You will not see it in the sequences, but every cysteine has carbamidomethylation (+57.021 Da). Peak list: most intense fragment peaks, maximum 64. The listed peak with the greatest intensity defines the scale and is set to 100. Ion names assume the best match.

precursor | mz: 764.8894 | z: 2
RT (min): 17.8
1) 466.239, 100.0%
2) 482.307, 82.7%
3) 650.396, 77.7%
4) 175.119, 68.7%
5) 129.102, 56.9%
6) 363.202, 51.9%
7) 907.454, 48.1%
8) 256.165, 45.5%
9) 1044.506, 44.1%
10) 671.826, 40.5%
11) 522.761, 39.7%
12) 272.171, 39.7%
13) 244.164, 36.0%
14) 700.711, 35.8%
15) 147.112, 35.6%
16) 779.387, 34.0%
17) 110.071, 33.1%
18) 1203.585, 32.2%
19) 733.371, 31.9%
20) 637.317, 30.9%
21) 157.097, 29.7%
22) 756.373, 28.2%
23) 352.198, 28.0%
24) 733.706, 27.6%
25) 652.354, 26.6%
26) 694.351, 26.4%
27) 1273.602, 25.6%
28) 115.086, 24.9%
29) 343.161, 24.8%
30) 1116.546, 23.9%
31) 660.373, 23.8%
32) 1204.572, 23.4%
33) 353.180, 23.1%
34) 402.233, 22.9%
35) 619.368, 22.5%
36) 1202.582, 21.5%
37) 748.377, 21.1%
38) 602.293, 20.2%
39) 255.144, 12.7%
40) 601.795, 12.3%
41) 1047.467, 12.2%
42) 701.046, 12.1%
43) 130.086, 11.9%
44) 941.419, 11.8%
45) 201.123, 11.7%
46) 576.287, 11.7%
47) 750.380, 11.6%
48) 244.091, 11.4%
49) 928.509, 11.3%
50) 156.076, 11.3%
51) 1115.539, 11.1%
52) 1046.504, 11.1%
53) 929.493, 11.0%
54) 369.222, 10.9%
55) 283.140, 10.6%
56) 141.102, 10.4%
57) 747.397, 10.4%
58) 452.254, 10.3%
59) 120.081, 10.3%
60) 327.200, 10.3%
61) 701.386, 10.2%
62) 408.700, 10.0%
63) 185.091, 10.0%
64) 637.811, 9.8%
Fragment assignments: 175.119 is y1 +R; 272.171 is y2 +P; 482.307 is y4 +PL; 619.368 is y5 +H; 779.387 is y6 +C; 907.454 is y7 +Q; 1044.506 is y8 +H; 522.761 is y8^2; 1115.539 is y9 +A; 1202.582 is y10 +S; 601.795 is y10^2; 1273.602 is y11 +A; 637.317 is y11^2; 256.165 is b3 +AAL; 327.200 is b4 +A; 750.380 is b8; 1047.467 is b10 +CH; 255.144 is y2-17; 733.371 is b8-17; 115.086 is a2; 756.373 is parent-17^2; 110.071 is imm. H
Peptide matches: {"AALASAHQCHPLPR": 0.99}
Mass error: -5.6 ppm
Intensity explained: 41%
Bond coverage: 10 of 13
Organism: Homo sapiens
Residues whose order the peaks leave open: A1-L3, P11-L12

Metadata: In terms of species, the sample is from Homo sapiens. The sample: run type: fraction series; strain: MHCC97H; material: cells; health: hepatocellular carcinoma; method: Q Exactive, data-dependent LC-MS/MS. MS2 fragmentation method: HCD.